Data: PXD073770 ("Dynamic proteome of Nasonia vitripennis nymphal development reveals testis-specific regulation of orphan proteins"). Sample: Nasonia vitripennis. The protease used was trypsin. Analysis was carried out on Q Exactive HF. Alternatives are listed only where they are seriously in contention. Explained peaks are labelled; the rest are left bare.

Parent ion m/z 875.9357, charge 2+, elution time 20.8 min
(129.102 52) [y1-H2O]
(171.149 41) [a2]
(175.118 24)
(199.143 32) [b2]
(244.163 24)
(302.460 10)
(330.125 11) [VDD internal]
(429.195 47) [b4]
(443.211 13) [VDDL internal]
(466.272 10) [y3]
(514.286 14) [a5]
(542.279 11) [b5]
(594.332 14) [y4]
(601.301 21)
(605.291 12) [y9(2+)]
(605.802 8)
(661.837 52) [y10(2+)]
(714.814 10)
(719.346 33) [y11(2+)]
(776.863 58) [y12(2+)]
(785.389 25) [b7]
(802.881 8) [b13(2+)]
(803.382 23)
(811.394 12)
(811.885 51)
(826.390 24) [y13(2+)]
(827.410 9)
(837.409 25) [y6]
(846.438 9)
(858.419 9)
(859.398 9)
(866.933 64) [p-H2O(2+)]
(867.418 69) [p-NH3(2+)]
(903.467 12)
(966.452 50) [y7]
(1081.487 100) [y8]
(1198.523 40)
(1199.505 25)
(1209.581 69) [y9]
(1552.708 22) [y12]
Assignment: VVDDLKDENEQYRK
Estimated confidence: 99%
Lower-ranked matches: -
Monoisotopic mass: 1749.8533 Da
Precursor mass error: +2.0 ppm
Bonds covered: 11 of 13